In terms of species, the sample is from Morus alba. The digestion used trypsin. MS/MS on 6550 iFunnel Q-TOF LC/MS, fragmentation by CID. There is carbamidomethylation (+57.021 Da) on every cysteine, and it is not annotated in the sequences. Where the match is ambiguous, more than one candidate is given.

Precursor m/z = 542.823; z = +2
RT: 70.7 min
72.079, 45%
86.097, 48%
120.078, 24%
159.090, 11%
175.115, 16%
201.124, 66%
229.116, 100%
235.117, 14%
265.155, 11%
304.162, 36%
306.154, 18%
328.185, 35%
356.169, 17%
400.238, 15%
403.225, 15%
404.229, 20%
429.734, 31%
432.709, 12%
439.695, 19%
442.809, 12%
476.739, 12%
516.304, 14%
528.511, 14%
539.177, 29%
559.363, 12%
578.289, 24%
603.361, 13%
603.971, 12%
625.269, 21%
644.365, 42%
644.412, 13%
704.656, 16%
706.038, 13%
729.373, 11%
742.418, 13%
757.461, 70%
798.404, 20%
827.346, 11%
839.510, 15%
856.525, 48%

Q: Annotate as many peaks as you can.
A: 175.115 y1 +R | 304.162 y2 +E | 403.225 y3 +V | 516.304 y4 +L | 644.365 y5 +Q | 757.461 y6 +L | 856.525 y7 +V | 229.116 b2 +DL | 328.185 b3 +V | 839.510 y7-NH3 | 201.124 a2 | 72.079 imm(V) | 86.097 imm(L/I)

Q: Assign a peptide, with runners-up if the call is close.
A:
1. DLVLQLVER (secure)